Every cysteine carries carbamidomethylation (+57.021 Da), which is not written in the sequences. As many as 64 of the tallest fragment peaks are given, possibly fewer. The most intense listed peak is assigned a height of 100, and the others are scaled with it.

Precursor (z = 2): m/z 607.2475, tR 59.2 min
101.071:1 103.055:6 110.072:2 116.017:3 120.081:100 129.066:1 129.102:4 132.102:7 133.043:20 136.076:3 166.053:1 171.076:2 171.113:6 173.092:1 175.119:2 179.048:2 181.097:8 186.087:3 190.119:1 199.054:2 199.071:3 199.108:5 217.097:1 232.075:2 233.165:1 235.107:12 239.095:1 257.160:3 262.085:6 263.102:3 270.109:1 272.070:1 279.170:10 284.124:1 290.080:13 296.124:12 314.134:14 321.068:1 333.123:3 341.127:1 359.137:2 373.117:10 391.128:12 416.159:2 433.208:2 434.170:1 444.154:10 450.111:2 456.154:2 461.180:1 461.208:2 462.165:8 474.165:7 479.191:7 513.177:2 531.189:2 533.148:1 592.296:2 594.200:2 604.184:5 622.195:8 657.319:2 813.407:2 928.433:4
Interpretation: CETACPTDFL
Match confidence: confident
Not ruled out: none in contention
Modified residues: only the fixed ones
Formula: C50H76N12O19S2
Intensity explained: 78%
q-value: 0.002
Source protein: Photosystem I iron-sulfur center (psaC, Q31QV2)
Protein's organism: Synechococcus elongatus
Precursor neutral mass: 1212.480 Da
Order not shown by the fragments: C1-E2, P6-D8
Ion assignments:
* 120.081 = imm(F)
* 132.102 = y(1)
* 133.043 = a(1)
* 171.113 = int. PT-CO
* 173.092 = int. TA
* 181.097 = int. PT-H2O
* 199.108 = int. PT
* 232.075 = int. AC
* 235.107 = int. DF-CO
* 262.085 = a(2)
* 263.102 = int. DF
* 272.070 = b(2)-H2O
* 279.170 = y(2)
* 290.080 = b(2)
* 296.124 = int. PTD-H2O
* 314.134 = int. PTD
* 333.123 = int. TAC
* 341.127 = int. CPT-H2O
* 359.137 = int. CPT
* 373.117 = b(3)-H2O
* 391.128 = b(3)
* 434.170 = a(4)
* 444.154 = b(4)-H2O
* 462.165 = b(4)
* 474.165 = int. CPTD
* 592.296 = y(5)
* 594.200 = a(5)
* 604.184 = b(5)-H2O
* 622.195 = b(5)

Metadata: The sample comes from Synechococcus elongatus PCC 7942 = FACHB-805. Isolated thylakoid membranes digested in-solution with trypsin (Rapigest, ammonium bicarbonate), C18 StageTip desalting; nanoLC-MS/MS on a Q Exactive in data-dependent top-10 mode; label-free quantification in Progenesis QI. Conditions of this sample: strain: PCC 7942; material: isolated thylakoid membranes; genotype: wild type; medium: BG11; treatment: growth light (40 µmol photons m-2 s-1); time: 14 days. The digesting enzyme was trypsin. The instrument was Q Exactive.